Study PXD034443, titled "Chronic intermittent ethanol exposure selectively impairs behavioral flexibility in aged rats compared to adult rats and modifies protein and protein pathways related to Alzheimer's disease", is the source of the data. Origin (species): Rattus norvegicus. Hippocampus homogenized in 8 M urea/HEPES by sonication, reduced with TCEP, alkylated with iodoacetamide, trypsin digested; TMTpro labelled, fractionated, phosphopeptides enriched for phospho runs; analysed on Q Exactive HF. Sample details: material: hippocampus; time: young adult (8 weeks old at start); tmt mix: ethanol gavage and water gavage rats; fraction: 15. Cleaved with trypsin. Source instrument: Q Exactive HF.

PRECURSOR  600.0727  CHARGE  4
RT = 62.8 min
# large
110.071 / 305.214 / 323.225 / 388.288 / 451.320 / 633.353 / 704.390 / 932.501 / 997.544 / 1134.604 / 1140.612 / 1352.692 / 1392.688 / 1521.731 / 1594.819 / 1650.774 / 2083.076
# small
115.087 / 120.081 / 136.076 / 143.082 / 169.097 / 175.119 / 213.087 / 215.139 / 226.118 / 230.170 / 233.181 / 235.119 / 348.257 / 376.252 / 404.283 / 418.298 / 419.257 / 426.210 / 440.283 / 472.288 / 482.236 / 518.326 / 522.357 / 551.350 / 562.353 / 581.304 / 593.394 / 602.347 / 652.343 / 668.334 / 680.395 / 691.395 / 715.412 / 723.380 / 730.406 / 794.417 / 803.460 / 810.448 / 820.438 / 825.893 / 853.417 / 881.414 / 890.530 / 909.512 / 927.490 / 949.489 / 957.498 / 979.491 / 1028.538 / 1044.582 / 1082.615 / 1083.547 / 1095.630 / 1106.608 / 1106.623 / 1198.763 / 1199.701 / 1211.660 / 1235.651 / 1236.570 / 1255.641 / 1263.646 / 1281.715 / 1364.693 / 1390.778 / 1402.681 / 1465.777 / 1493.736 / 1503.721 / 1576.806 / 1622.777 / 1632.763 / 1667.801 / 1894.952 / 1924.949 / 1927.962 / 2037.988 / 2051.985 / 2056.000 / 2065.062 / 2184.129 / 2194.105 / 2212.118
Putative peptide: (tmtpro)-NVDAVEIPDGRPDSGVPSLR
Estimated probability: 0.99
Chemical formula: C96[13C]7H170N28[15N]2O35
Intensity explained: 33%
Bonds covered: 13 of 19
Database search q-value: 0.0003
Neutral mass: 2396.262 Da
Order not fixed by the main ion series: G10-R11, P12-D13, S14-V16, P17-L19
Peak identities: y13 = 1352.69 | y11 = 1140.61 | b4 = 704.39 | b3 = 633.35 | tag ion = 305.21 | y15 = 1594.82 | b6 = 932.50 | y14 = 1465.78 | y9 = 927.49 | y7 = 715.41 | b5 = 803.46 | y1 = 175.12 | y12 = 1255.64 | b1 = 419.26 | y4 = 472.29 | y13-NH3^2+ = 668.33 | b2 = 518.33 | y15-H2O = 1576.81 | internal PDGR = 426.21